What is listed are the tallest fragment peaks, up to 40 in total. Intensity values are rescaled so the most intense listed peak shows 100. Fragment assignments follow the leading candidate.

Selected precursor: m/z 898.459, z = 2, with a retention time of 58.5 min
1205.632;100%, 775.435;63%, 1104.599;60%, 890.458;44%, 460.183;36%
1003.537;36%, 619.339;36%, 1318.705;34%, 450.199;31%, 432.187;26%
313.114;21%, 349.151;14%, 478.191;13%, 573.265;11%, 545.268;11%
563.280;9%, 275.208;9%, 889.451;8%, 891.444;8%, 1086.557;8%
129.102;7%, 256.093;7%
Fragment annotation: y1-H2O (129.102), b3-H2O (256.093), y2 (275.208), b4-H2O (313.114), internal-SGGF (349.151), a5 (450.199), b5-H2O (460.183), b5 (478.191), b6-H2O (573.265), y5 (619.339), y7 (775.435), precursor-H2O 2+ (889.451), y8 (890.458), y9 (1003.537), y10 (1104.599), y11 (1205.632), y12 (1318.705)
Peptide matches:
1. ESGGFITTIDGVTQDKK (confidence 99%)
PTMs: none; Intensity explained: 90%; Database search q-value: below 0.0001; Source protein: DUF4430 domain-containing protein (IGS65_004505, A0AAX1K5N0); Protein positions: 73-89; Species: Streptococcus mutans; Observed mass: 1794.903 Da; Order not fixed by the main ion series: E1-F5, G11-V12, T13-D15

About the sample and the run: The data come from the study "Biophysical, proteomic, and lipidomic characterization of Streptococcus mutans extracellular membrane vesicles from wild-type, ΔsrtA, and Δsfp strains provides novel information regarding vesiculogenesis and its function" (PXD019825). The sample under study is from Streptococcus mutans serotype C. The peptides come from proteins digested with trypsin. These spectra were measured on Q Exactive HF.